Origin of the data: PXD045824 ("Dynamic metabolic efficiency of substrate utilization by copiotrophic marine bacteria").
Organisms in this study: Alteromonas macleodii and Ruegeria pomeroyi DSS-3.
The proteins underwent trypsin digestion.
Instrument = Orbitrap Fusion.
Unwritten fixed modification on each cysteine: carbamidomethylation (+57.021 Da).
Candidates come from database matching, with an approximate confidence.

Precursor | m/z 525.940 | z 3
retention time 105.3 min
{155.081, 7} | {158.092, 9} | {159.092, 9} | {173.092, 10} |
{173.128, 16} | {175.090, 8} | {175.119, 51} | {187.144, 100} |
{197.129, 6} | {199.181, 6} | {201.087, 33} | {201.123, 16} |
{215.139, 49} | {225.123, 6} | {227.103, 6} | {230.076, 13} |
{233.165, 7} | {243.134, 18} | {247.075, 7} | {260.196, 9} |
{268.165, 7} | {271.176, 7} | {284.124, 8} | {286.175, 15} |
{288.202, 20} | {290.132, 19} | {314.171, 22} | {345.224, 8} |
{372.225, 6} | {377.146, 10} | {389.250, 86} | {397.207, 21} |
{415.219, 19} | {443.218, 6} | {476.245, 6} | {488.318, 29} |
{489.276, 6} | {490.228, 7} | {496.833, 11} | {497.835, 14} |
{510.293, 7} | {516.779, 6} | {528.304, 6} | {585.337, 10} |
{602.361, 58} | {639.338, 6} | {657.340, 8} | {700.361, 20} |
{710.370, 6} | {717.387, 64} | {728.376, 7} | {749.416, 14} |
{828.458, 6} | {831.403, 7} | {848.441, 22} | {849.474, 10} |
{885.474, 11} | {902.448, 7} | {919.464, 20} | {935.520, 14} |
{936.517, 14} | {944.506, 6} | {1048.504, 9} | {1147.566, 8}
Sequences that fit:
1. TLAELEAMDNVTLR: 0.99
Modifications: none
Chemical formula: C66H114N18O24S
Calculated monoisotopic mass: 1574.7974 Da
Bond coverage: 12 of 13
From protein: Sarcosine oxidase, alpha subunit family (SPO2345, Q5LQY7)
Location: 228-241
Organism: Ruegeria pomeroyi
Stretches of unproven order: T1-L2
Fragment matches:
  175.119 y1
  288.202 y2
  389.250 y3
  488.318 y4
  602.361 y5
  717.387 y6
  919.464 y8
  1048.504 y9
  215.139 b2
  286.175 b3
  415.219 b4
  528.304 b5
  657.340 b6
  728.376 b7
  158.092 y1-NH3
  271.176 y2-NH3
  372.225 y3-NH3
  585.337 y5-NH3
  700.361 y6-NH3
  831.403 y7-NH3
  197.129 b2-H2O
  268.165 b3-H2O
  397.207 b4-H2O
  510.293 b5-H2O
  639.338 b6-H2O
  710.370 b7-H2O
  187.144 a2
  173.092 internal AE-CO
  173.128 internal VT-CO
  201.087 internal AE
  201.123 internal VT
  225.123 internal EL-H2O
  230.076 internal DN
  243.134 internal EL
  247.075 internal MD
  314.171 internal LAE